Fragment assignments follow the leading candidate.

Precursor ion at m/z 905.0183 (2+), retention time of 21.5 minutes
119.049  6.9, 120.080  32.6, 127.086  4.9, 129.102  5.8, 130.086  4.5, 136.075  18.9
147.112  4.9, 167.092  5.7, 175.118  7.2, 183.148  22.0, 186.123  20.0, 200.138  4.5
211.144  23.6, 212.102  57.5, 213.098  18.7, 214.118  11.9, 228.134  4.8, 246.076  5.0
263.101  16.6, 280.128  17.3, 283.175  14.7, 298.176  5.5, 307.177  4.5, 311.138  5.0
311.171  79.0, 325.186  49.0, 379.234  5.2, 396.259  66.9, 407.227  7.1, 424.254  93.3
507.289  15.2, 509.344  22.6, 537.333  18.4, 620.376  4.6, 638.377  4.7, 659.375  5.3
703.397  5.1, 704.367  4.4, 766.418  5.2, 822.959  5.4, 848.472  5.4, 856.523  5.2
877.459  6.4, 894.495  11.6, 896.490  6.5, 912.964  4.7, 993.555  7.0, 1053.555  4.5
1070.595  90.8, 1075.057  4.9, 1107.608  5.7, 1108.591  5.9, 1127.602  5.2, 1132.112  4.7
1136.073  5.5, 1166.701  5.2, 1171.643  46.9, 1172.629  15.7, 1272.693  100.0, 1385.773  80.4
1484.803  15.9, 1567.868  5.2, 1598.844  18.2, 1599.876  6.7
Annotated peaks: 280.128 y2 +NF, 1070.595 y9, 1171.643 y10 +T, 1272.693 y11 +T, 1385.773 y12 +L, 848.472 y15^2+ +PNV, 211.144 b2 +LP, 325.186 b3 +N, 424.254 b4 +V, 537.333 b5 +L, 659.375 b12^2+, 263.101 y2-NH3, 307.177 b3-H2O, 407.227 b4-NH3, 620.376 b6-H2O, 183.148 a2, 396.259 a4, 509.344 a5, 186.123 internal-NV-CO, 212.102 internal-PN, 214.118 internal-NV, 311.171 internal-PNV, 120.080 imm F
Ranking:
1. LPNVLTTPIRPDLVNF, probability 99%
Molecular formula: C84H137N21O23; Precursor error: +1.3 ppm; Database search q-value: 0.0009; Peptide ends: one end was not made by the enzyme

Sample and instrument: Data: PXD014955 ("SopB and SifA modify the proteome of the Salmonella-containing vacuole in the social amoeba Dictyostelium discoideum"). The study's record names Dictyostelium discoideum and Salmonella enterica subsp. enterica serovar Typhimurium str. 14028S. Experimental condition: fraction: gel slice 6. Protein cleavage by trypsin. Spectra from Q Exactive, fragmentation method HCD.